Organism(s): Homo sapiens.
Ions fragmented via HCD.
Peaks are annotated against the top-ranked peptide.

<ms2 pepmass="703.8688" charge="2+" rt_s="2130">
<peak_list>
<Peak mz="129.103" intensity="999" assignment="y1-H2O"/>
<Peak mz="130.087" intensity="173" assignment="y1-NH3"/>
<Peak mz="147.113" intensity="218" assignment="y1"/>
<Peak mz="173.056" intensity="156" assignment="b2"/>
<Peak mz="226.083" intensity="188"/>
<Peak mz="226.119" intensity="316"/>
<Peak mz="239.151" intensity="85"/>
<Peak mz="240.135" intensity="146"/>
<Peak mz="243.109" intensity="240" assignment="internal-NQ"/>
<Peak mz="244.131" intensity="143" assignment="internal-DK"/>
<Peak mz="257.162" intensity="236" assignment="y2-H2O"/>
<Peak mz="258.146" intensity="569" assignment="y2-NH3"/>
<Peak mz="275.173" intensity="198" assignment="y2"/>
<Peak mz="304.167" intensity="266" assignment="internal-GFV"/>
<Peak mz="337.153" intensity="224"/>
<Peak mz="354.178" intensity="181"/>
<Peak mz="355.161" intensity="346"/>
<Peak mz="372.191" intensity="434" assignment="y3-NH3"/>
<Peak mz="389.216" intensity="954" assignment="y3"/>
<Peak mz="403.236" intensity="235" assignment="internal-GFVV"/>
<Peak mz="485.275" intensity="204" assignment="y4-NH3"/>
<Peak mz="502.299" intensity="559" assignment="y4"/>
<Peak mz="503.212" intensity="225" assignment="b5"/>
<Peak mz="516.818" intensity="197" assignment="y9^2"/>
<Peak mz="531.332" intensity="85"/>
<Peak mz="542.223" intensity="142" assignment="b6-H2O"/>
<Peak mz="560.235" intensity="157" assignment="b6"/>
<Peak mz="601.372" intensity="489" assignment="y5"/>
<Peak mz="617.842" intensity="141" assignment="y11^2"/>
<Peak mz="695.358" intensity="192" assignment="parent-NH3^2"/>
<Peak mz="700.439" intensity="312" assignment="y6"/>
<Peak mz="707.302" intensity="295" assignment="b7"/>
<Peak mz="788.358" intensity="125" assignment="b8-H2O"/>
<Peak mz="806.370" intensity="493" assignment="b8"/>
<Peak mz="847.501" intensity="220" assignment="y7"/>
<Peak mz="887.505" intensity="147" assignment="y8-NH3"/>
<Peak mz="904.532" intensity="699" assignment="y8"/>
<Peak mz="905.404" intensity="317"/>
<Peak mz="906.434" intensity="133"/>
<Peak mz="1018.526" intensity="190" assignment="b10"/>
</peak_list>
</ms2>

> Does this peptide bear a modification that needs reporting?
No, none to report.

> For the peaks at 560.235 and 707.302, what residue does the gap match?
Peak-to-peak difference 147.067; matches phenylalanine (F), residue mass 147.068.

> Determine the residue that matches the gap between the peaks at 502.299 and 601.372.
The separation is 99.073, consistent with valine (V) at residue mass 99.068.

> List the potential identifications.
GDSDKGFVVINQK - 99%

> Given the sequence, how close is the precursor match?
Taking 703.8673 as the calculated m/z, the error equals +2.1 ppm.

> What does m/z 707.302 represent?
The ion b7 accounts for m/z 707.302: the first 7 residues (GDSDKGF), charge 1+.

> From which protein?
T-complex protein 1 subunit zeta (CCT6A, P40227), residues 283 to 295.